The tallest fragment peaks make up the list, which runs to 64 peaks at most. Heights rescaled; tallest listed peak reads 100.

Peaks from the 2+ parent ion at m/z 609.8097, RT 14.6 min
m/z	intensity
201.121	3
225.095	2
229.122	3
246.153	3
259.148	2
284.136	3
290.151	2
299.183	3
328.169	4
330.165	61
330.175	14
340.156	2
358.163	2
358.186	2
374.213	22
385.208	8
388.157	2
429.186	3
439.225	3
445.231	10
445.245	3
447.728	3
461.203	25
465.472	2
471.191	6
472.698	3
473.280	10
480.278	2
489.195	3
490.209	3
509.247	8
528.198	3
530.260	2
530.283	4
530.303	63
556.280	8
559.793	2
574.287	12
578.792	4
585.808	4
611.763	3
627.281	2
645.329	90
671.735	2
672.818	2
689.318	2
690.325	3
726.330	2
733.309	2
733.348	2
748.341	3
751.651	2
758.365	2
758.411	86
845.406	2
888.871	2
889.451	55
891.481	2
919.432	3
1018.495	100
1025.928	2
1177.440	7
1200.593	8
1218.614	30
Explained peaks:
  246.153 y2 +AR
  374.213 y3 +Q
  473.280 y4 +V
  530.303 y5 +G
  645.329 y6 +D
  758.411 y7 +L
  889.451 y8 +M
  445.231 y8^2
  1018.495 y9 +E
  201.121 b2 +TV
  330.165 b3 +E
  461.203 b4 +M
  574.287 b5 +L
  689.318 b6 +D
  845.406 b8 +GV
  556.280 b5-18
  1218.614 parent
  385.208 internal LDGV
Suggested sequence: TVEMLDGVQAR
ID confidence: 0.99
PTMs: none
Chemical formula: C50H87N15O18S
Explained intensity: 80%
Cleavages seen: 8 of 10
Protein match: Corrinoid adenosyltransferase (Amuc_0913, B2UQL0)
Residues: 53-63
Precursor neutral mass: 1217.605 Da
Residues the ladder does not order: T1-V2, A10-R11

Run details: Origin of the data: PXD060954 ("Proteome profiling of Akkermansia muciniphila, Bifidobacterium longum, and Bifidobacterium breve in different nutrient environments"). The analysed material came from Akkermansia muciniphila ATCC BAA-835. Sample conditions: strain: ATCC BAA-835; treatment: monoculture; medium: BHI base medium; material: cell pellet; time: 24 h. Protein cleavage by trypsin. MS instrument: timsTOF Pro.